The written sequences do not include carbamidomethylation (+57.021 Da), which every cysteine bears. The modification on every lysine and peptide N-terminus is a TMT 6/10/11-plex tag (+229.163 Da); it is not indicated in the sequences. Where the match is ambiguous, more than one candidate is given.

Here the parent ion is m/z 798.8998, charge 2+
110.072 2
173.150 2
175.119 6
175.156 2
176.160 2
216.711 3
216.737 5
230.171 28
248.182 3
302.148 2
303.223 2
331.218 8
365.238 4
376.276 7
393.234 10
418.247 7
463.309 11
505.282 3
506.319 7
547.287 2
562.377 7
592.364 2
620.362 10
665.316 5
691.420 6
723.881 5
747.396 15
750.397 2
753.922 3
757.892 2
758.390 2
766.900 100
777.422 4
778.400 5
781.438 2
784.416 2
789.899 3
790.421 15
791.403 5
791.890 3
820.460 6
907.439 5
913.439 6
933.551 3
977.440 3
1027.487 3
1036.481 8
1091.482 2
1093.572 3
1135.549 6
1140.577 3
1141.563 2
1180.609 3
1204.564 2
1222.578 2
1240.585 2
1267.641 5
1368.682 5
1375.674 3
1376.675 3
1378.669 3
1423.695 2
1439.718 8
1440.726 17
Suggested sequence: YINPGM[Oxidation]EEVSGR (confidence 90%)
Mods: oxidation on M6
Precursor error: +2.1 ppm
Share of listed intensity explained: 45%
Protein: Laminin subunit alpha 3 (Lama3, A0A1B0GWM3)
Protein positions: 787-798
Residues whose order the peaks leave open: P4-E7, E8-G11
Fragment matches: {"766.900": "precursor-CH4SO^2", "230.171": "tag ion", "620.362": "b3", "393.234": "b1", "506.319": "b2", "913.439": "y9-CH4SO", "175.119": "y1", "365.238": "a1", "1027.487": "y10-CH4SO", "977.440": "y9", "789.899": "precursor-H2O^2", "592.364": "a3", "302.148": "y3-NH3", "547.287": "y5", "1204.564": "y11", "1091.482": "y10"}

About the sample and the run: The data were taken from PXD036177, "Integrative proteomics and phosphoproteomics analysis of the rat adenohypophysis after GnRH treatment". Sample from Rattus norvegicus. Recorded for this sample: material: adenohypophysis; multiplexed conditions: negative control and GnRH (gonadorelin) treated. The proteins underwent trypsin digestion. These are HCD spectra acquired on Q Exactive HF.